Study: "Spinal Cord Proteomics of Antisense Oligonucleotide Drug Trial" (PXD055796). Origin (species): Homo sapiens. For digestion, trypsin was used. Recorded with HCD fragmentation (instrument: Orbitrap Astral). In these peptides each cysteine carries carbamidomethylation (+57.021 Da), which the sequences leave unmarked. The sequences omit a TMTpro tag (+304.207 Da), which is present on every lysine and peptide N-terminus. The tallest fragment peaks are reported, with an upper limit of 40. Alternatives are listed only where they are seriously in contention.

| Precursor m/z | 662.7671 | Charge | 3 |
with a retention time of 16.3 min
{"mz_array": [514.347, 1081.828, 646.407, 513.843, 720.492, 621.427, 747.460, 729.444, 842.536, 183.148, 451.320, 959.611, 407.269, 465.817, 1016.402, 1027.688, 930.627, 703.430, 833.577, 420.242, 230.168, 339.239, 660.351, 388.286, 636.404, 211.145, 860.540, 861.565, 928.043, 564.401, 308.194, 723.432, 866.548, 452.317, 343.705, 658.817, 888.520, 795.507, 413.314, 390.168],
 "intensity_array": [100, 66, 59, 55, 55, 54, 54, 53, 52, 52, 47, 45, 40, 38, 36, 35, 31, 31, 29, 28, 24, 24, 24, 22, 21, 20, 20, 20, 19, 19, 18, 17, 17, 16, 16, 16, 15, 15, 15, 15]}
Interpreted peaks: 451.320 y1 | 564.401 y2 | 621.427 y3 | 720.492 y4 | 833.577 y5 | 930.627 y6 | 465.817 y6^2 | 1027.688 y7 | 514.347 y7^2 | 420.242 b1 | 646.407 b3 | 747.460 b4 | 860.540 b5 | 959.611 b6 | 729.444 b4-H2O | 842.536 b5-H2O | 183.148 int PL-CO | 211.145 int PL | 308.194 int PPL
Assignment: DLLTLVPPLVGLK
Confidence: 99%
Alternatives: nothing close
PTMs: only the fixed ones
Molecular formula: C82[13C]14H166N16[15N]4O23
Calculated monoisotopic mass: 1985.2786 Da
Error: +0.4 ppm
Intensity explained: 61%
Bonds covered: 11 of 12
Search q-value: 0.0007
Species: Homo sapiens
Measured neutral mass: 1985.279 Da